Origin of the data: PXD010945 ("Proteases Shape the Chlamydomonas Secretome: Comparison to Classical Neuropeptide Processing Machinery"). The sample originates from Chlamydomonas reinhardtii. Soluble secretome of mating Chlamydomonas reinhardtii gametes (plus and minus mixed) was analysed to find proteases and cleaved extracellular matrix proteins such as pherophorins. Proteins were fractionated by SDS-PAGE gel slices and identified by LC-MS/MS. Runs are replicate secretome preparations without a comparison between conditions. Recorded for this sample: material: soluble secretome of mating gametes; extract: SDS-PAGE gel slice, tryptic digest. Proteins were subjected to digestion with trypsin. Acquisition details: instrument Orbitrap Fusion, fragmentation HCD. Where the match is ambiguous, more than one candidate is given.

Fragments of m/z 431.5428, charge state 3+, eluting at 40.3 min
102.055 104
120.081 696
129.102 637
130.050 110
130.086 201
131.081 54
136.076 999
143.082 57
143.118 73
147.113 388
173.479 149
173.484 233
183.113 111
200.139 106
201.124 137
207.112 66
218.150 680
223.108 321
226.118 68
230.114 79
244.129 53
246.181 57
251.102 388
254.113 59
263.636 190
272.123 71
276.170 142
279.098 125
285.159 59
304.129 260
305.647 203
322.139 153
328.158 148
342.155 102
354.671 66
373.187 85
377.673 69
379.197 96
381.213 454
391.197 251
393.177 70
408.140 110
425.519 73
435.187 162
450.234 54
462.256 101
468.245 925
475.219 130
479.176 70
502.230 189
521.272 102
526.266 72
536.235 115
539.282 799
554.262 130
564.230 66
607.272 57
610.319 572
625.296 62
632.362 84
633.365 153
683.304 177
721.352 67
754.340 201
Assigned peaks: y(1) +K at 147.11, y(2) +A at 218.15, y(3) +Y at 381.21, y(4) +S at 468.25, y(5) +A at 539.28, y(6) +A at 610.32, b(2) +FK at 276.17, b(3) +D at 391.20, b(4) +Y at 554.26, b(5) +E at 683.30, b(5)(2+) at 342.16, b(6) +A at 754.34, b(6)(2+) at 377.67, y(1)-H2O at 129.10, y(1)-NH3 at 130.09, y(2)-H2O at 200.14, y(2)-NH3 at 201.12, y(4)-H2O at 450.23, y(5)-H2O at 521.27, y(7)-H2O at 721.35, b(3)-H2O at 373.19, a(4) at 526.27, internal-AA at 143.08, internal-SY-CO at 223.11, internal-AAS at 230.11, internal-KD at 244.13, internal-SY at 251.10, internal-EAA-H2O at 254.11, internal-EAA at 272.12, internal-DY at 279.10, internal-ASY-H2O at 304.13, internal-ASY at 322.14, internal-AASY at 393.18, internal-DYE at 408.14, internal-YEAA at 435.19, internal-DYEA at 479.18, internal-KDYE at 536.24, imm(E) at 102.06, imm(F) at 120.08, imm(Y) at 136.08
Peptide matches: {"FKDYEAASYAK": "99%"}
Modifications: none | Precursor error: -1.5 ppm | Share of listed intensity explained: 80% | Organism: Chlamydomonas reinhardtii | Order not shown by the fragments: F1-K2